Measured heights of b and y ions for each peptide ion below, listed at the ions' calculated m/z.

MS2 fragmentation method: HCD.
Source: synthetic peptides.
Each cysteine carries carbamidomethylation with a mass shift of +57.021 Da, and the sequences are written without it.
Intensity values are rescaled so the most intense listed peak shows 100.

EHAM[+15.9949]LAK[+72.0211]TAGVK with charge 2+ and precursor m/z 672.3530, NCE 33
147.113 27 y1
246.181 8 y2
267.109 100 b2
303.203 22 y3
338.146 43 b3
374.240 22 y4
430.266 1 y8^2
435.213 2 b7^2
475.287 28 y5
485.181 11 b4
485.737 3 b8^2
521.255 1 b9^2
549.766 2 b10^2
598.265 6 b5
607.832 31 y11^2
669.302 8 b6
675.404 27 y6
746.441 53 y7
859.525 44 y8
869.419 7 b7
970.466 4 b8
1006.560 25 y9
1041.503 2 b9
1077.597 54 y10
1098.525 10 b10
1197.593 3 b11

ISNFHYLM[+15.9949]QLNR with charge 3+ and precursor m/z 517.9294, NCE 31
175.119 100 y1
201.123 39 b2
289.162 33 y2
402.246 19 y3
511.742 3 b8^2
530.305 17 y4
545.777 21 y8^2
599.294 2 b5
619.311 20 y9^2
676.332 9 y10^2
677.340 7 y5
719.848 34 y11^2
762.357 12 b6
790.424 25 y6
953.487 31 y7
1090.546 1 y8
1150.535 4 b9
1237.615 2 y9

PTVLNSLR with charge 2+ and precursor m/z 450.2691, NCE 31
175.119 19 y1
199.108 1 b2
288.203 3 y2
298.176 39 b3
301.685 1 y5^2
351.219 1 y6^2
375.235 4 y3
401.743 9 y7^2
411.260 7 b4
489.278 21 y4
525.303 3 b5
602.362 100 y5
612.335 1 b6
701.430 1 y6
725.419 1 b7
802.478 58 y7

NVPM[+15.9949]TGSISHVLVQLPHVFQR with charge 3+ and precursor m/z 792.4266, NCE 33
175.119 28 y1
214.119 10 b2
303.178 4 y2
343.690 7 y5^2
392.217 18 y6^2
448.759 3 y7^2
450.246 10 y3
549.314 8 y4
618.864 5 y10^2
780.444 9 y13^2
783.426 100 y6
845.453 29 b16^2
896.510 23 y7
909.013 10 y16^2
959.536 38 y17^2
1024.569 34 y8
1033.054 9 y18^2
1081.581 43 y19^2
1123.637 30 y9
1236.721 46 y10
1335.790 12 y11
1559.880 7 y13

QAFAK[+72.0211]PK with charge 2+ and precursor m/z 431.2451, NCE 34
147.113 18 y1
200.103 5 b2
244.166 100 y2
331.697 4 y5^2
347.171 2 b3
444.282 42 y3
515.319 39 y4
662.387 30 y5
715.377 2 b6
733.424 7 y6

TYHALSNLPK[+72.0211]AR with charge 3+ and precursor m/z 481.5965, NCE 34
175.119 13 y1
246.156 6 y2
272.166 22 y4^2
402.177 13 b3
429.246 2 y7^2
446.272 17 y3
473.214 14 b4
543.325 100 y4
586.298 9 b5
656.409 3 y5
673.330 5 b6
770.452 1 y6
787.373 9 b7
900.457 1 b8

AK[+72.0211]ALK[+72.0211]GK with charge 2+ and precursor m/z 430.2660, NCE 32
147.113 3 y1
204.134 16 y2
272.160 36 b2
343.198 8 b3
394.747 20 y6^2
404.250 18 y3
456.282 2 b4
517.334 18 y4
588.372 100 y5
656.398 1 b5
788.488 3 y6

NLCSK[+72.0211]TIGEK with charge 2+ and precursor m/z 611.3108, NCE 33
147.113 32 y1
228.134 38 b2
276.155 6 y2
333.177 55 y3
446.261 30 y4
547.309 47 y5
747.425 29 y6
776.361 3 b6
834.457 100 y7

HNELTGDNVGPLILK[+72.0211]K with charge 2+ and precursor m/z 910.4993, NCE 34
147.113 57 y1
252.109 75 b2
347.229 100 y2
381.152 49 b3
441.191 17 b8^2
460.313 65 y3
494.236 41 b4
567.762 22 b11^2
573.397 19 y4
595.283 56 b5
767.332 19 b7
783.534 23 y6
840.555 49 y7
881.375 25 b8
939.624 17 y8
980.443 65 b9
1037.465 59 b10
1053.667 19 y9
1225.715 19 y11
1247.601 37 b12
1326.763 35 y12
1360.686 40 b13
1473.770 40 b14
1568.889 20 y14

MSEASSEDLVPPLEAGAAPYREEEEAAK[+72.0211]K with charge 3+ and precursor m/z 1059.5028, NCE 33
147.113 26 y1
347.229 100 y2
418.266 64 y3
489.303 85 y4
618.346 47 y5
747.388 14 y6

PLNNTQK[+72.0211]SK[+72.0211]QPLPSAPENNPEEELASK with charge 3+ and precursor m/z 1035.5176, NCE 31
147.113 24 y1
211.144 28 b2
234.145 21 y2
305.182 18 y3
325.187 2 b3
403.201 1 y7^2
418.266 10 y4
434.730 7 b7^2
439.230 12 b4
451.727 4 y8^2
540.278 8 b5
547.309 7 y5
642.333 22 b10^2
668.336 38 b6
676.351 4 y6
678.818 40 y12^2
690.859 43 b11^2
714.336 10 y13^2
747.402 43 b12^2
805.394 31 y7
806.378 85 y15^2
868.452 28 b7
902.447 32 y8
911.447 55 y17^2
955.484 36 b8
975.476 7 y18^2
988.010 1 b17^2
1016.490 6 y9
1075.534 2 y19^2
1130.532 6 y10
1155.600 9 b9
1259.575 2 y11
1283.659 48 b10
1356.628 100 y12
1427.665 7 y13
1493.796 29 b12
1514.697 10 y14
1611.750 86 y15

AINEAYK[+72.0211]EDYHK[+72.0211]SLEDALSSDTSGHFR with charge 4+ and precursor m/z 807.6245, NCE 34
175.119 24 y1
185.128 20 b2
299.171 13 b3
322.187 8 y2
352.677 3 y6^2
428.214 6 b4
453.707 4 y8^2
459.246 5 y3
497.223 11 y9^2
499.251 3 b5
516.268 10 y4
553.765 4 y10^2
603.300 17 y5
704.347 29 y6
803.873 3 b12^2
819.374 23 y7
906.406 38 y8
979.964 5 y17^2
993.438 100 y9
1061.484 3 b17^2
1061.495 3 y18^2
1106.500 21 b9
1106.522 21 y10
1119.009 4 y19^2
1177.560 14 y11
1183.530 7 y20^2
1283.588 7 y21^2
1292.587 10 y12
1356.612 3 b23^2
1365.120 4 y22^2
1400.638 4 y23^2
1421.629 8 y13
1534.713 3 y14
1621.745 6 y15

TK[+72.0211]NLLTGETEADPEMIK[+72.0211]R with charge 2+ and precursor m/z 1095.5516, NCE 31
175.119 30 y1
302.171 54 b2
375.235 17 y2
416.214 54 b3
488.319 10 y3
529.298 60 b4
619.360 15 y4
631.308 12 y10^2
642.382 19 b5
743.430 13 b6
748.402 3 y5
800.451 4 b7
831.406 2 y14^2
845.455 100 y6
960.482 18 y7
1031.519 28 y8
1159.584 5 b10
1160.562 8 y9
1230.621 15 b11
1261.609 26 y10
1345.648 6 b12
1390.652 12 y11
1442.701 1 b13
1447.673 50 y12
1548.721 51 y13
1571.744 4 b14
1661.805 18 y14
1774.889 9 y15
1888.932 5 y16